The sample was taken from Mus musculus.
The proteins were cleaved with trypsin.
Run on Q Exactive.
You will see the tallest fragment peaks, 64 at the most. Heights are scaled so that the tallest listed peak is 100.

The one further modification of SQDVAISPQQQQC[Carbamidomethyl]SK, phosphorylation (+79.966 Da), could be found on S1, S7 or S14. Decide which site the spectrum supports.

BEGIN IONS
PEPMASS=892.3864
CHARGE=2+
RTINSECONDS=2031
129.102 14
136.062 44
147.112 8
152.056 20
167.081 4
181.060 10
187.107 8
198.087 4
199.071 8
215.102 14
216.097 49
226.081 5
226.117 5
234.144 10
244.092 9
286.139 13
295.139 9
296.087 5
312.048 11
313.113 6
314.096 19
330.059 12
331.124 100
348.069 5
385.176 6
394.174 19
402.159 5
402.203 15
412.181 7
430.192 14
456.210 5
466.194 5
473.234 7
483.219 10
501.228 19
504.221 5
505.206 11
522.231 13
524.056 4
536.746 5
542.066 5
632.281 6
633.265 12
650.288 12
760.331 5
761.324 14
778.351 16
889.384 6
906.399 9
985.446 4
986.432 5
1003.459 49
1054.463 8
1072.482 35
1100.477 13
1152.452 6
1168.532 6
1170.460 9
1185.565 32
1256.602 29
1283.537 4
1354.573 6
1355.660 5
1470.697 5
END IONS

ion(s): b2 at 216.097, b3 at 331.124 and b5 at 501.228 | fits: S7 | does not fit: S1. y3 at 394.174, y6 at 778.351 and y8 at 1003.459 will fit S7 but will not fit S14. Position of the modification: S7. Written out: SQDVAIS[Phospho]PQQQQC[Carbamidomethyl]SK.

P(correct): 0.99
Peaks accounted for: 129.102 is y1-H2O, 147.112 is y1, 187.107 is internal DV-CO, 198.087 is b2-H2O, 199.071 is b2-NH3, 215.102 is internal DV, 216.097 is b2, 226.117 is internal PQ, 234.144 is y2, 244.092 is internal QD, 286.139 is internal DVA, 313.113 is b3-H2O, 314.096 is b3-NH3, 331.124 is b3, 394.174 is y3, 412.181 is b4-H2O, 430.192 is b4, 473.234 is a5, 483.219 is b5-H2O, 501.228 is b5, 504.221 is y4-H2O, 505.206 is y4-NH3, 522.231 is y4, 536.746 is y9-H3PO4^2, 632.281 is y5-H2O, 633.265 is y5-NH3, 650.288 is y5, 760.331 is y6-H2O, 761.324 is y6-NH3, 778.351 is y6, 889.384 is y7-NH3, 906.399 is y7, 985.446 is y8-H2O, 986.432 is y8-NH3, 1003.459 is y8, 1072.482 is y9-H3PO4, 1152.452 is y9-H2O, 1170.460 is y9, 1185.565 is y10-H3PO4, 1256.602 is y11-H3PO4, 1283.537 is y10, 1354.573 is y11, 1355.660 is y12-H3PO4, 1470.697 is y13-H3PO4